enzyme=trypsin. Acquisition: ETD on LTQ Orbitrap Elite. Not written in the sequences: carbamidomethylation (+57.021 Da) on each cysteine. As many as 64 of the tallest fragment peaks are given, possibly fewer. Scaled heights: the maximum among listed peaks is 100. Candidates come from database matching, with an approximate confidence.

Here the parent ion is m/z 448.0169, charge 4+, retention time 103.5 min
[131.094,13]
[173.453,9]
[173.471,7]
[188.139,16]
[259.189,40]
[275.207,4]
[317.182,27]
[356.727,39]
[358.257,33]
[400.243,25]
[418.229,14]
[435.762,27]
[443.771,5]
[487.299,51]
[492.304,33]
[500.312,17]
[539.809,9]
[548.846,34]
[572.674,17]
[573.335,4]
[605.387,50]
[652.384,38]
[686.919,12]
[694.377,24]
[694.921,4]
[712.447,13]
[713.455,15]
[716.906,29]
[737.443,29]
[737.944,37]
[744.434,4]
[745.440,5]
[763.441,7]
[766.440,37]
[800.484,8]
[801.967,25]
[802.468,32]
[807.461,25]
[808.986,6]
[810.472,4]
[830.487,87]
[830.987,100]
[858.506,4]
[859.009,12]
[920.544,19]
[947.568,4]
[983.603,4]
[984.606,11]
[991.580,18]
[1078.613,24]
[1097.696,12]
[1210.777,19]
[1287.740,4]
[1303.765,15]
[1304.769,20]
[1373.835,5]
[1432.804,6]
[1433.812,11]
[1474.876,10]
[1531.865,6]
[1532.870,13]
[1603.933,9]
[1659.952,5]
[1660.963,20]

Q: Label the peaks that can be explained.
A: z1+ 131.094 | c2+ 188.139 | z2+ 259.189 | y2+ 275.207 | c3+ 317.182 | z6++ 356.727 | z3+ 358.257 | z7++ 400.243 | c4+ 418.229 | z8++ 435.762 | z4+ 487.299 | z9++ 492.304 | z10++ 548.846 | z15+++ 572.674 | z11++ 605.387 | c12++ 652.384 | z12++ 686.919 | c6+ 694.377 | z6+ 712.447 | z6+H+ 713.455 | c13++ 716.906 | z13++ 737.443 | z13++ 13C 737.944 | c14++ 766.440 | z7+H+ 800.484 | z14++ 801.967 | z14++ 13C 802.468 | c7+ 807.461 | c15++ 830.487 | c15++ 13C 830.987 | z15++ 858.506 | c8+ 920.544 | z9+ 983.603 | z9+H+ 984.606 | c9+ 991.580 | c10+ 1078.613 | z10+H+ 1097.696 | z11+H+ 1210.777 | c12+ 1303.765 | c12+ 13C 1304.769 | z12+H+ 1373.835 | c13+ 1432.804 | c14+ 1531.865 | z14+H+ 1603.933

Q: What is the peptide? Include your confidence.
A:
#1 GIETYLIIASKPEVKK (prob. 99%)

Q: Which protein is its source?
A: Adenylate cyclase type 3 (Adcy3, Q8VHH7), residues 486 to 501.

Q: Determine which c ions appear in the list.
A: c2, c3, c4, c6, c7, c8, c9, c10, c12, c13, c14 and c15.

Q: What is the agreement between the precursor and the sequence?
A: The calculated m/z comes out at 448.0172, for an error of -0.7 ppm.

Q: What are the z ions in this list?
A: z1, z2, z3, z4, z6, z7, z8, z9, z10, z11, z12, z13, z14 and z15.